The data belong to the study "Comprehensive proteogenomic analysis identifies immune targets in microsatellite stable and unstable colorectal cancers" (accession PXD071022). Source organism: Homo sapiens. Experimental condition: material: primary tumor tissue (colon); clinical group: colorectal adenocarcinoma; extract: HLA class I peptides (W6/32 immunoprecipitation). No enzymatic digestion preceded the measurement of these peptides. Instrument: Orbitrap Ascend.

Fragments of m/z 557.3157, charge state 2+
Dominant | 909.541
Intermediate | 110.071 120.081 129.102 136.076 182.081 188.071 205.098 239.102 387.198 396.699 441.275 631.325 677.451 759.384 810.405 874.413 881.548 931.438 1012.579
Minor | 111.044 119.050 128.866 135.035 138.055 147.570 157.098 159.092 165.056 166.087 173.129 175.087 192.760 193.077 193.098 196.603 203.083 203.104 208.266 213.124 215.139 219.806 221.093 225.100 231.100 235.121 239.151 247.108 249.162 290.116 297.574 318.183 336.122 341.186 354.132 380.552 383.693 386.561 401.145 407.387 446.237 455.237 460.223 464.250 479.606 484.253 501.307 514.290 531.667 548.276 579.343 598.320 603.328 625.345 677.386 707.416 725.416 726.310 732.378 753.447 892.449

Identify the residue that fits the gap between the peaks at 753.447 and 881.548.
The two peaks differ by 128.101; this matches lysine (K), residue mass 128.095.

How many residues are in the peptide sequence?
9 residues long.

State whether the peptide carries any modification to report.
No reportable modification.

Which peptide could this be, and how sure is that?
TMKKVHALW - very high, 99%

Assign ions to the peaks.
205.10 = y1+, 318.18 = y2+, 625.35 = y5+, 753.45 = y6+, 881.55 = y7+, 441.28 = y7++, 1012.58 = y8+, 725.42 = b6+, 909.54 = b8+, 707.42 = b6-H2O+, 110.07 = H immonium, 159.09 = W immonium
Likely co-fragmented peptide: RTEPFQDGY (2+), giving 182.08 = y1+, 239.10 = y2+, 354.13 = y3+, 387.20 = b3+, 484.25 = b4+, 631.33 = b5+, 726.31 = y6+, 759.38 = b6+, 874.41 = b7+, 931.44 = b8+